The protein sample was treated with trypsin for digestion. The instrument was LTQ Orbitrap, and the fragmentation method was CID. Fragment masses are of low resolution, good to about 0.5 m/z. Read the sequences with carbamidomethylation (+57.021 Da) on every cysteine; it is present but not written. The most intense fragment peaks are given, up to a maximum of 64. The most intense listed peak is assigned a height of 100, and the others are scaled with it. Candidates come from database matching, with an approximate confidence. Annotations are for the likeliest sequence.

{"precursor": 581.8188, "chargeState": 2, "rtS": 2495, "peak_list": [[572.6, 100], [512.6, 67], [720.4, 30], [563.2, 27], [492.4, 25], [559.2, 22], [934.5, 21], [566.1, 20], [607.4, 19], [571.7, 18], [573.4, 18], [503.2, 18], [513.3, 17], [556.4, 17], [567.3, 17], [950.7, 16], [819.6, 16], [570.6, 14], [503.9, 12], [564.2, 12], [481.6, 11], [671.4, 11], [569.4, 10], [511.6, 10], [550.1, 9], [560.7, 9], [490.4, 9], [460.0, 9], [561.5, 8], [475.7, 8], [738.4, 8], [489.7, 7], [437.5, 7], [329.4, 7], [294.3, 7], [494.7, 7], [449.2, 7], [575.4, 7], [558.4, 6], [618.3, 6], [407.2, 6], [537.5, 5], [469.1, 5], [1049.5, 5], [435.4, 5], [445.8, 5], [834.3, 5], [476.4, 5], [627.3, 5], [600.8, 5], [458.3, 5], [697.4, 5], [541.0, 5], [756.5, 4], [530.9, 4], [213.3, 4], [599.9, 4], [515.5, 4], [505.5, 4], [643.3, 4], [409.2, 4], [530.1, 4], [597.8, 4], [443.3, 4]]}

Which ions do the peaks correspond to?
492.4 [y4] | 607.4 [y5] | 720.4 [y6] | 819.6 [y7] | 950.7 [y8] | 213.3 [b2] | 443.3 [b4] | 556.4 [b5] | 671.4 [b6] | 572.6 [p-18^2]

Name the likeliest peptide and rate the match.
VIMVIDYPGR - 98%

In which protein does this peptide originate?
Ferredoxin III (fdxB1, Q1M7Z7), residues 69 to 78.

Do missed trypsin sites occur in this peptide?
None present.